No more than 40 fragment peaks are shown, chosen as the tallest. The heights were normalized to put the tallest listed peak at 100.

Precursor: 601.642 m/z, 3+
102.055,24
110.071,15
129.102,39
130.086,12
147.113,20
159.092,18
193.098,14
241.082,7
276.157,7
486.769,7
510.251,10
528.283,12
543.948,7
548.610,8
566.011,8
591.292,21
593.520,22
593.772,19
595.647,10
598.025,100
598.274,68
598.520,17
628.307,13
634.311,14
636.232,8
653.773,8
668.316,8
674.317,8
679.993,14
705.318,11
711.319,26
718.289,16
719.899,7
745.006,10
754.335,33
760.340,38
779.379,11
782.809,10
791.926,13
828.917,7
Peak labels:
147.113  y1 +K
719.899  y14²⁺
791.926  y16²⁺ +GS
528.283  y16³⁺
718.289  b7
779.379  b16²⁺
828.917  b17²⁺ +V
129.102  y1-H2O
130.086  y1-NH3
193.098  a2
595.647  prec-H2O³⁺
102.055  imm(E)
110.071  imm(H)
Interpretation: GYGSHESAGGRGDKVVVK
P(correct): 0.90
Modified residues: none; Monoisotopic mass: 1801.9071 Da; Intensity explained: 28%; Bond coverage: 5 of 17; Residues the ladder does not order: G1-Y2, G3-S4, H5-S7, A8-V16

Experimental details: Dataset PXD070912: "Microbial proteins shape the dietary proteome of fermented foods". Conditions of this sample: material: tempeh; extract: SDS lysate, S-Trap tryptic peptides. Proteins were subjected to digestion with trypsin. Fragment spectra were generated by HCD and measured on Orbitrap Exploris 480.